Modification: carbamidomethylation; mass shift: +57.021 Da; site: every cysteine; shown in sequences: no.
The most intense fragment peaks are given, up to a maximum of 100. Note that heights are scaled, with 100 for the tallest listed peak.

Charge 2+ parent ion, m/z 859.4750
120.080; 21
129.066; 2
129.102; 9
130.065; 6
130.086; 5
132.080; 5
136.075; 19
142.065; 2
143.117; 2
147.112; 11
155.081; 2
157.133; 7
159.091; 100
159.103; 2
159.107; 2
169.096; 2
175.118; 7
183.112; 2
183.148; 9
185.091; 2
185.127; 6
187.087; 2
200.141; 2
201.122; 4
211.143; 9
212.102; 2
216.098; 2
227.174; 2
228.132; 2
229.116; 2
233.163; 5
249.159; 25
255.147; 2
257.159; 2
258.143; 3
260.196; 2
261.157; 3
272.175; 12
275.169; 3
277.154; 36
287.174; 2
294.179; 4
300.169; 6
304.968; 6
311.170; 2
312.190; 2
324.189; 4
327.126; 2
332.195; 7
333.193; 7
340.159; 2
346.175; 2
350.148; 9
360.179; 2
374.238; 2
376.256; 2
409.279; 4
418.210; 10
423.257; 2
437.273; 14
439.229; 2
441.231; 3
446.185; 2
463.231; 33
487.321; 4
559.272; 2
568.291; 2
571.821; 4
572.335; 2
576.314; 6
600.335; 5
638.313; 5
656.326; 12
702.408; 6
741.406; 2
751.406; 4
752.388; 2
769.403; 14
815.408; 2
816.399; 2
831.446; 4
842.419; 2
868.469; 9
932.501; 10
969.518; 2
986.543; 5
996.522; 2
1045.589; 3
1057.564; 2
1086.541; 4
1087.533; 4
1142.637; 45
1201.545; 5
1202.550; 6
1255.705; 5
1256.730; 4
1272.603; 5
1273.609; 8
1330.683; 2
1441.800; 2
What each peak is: 159.091 [immonium W]; 1142.637 [y10]; 277.154 [b2]; 463.231 [b3]; 249.159 [a2]; 136.075 [immonium Y]; 656.326 [int. PLTESQ]; 272.175 [int. WL-28]; 147.112 [y1]; 932.501 [y8]; 129.102 [y1-18]; 183.148 [int. LP-28]; 350.148 [int. YW]; 211.143 [int. LP]; 300.169 [int. WL]; 702.408 [y6]; 576.314 [b4]; 130.086 [y1-17]; 1255.705 [y11]; 571.821 [y10^2]; 487.321 [y4]; 294.179 [int. PLT-18]; 831.446 [y7]; 275.169 [y2]; 1045.589 [y9]; 441.231 [int. PLTE]; 258.143 [y2-17]; 374.238 [y3]; 216.098 [int. SQ]; 1441.800 [y12]; 228.132 [int. VQ]; 312.190 [int. PLT]; 257.159 [y2-18]; 446.185 [int. TESQ]
ID: IYWLPLTESQIVQK
Probability correct: 99%
Mods: none
Monoisotopic mass: 1716.9451 Da
Intensity explained: 61%
Cleavages seen: 11 of 13
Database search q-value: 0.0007
Termini: one end was not made by the enzyme

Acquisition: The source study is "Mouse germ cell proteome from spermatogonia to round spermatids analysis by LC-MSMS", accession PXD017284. Sample origin: Mus musculus. Digestion was done with trypsin. Spectra from Q Exactive HF, fragmentation method HCD.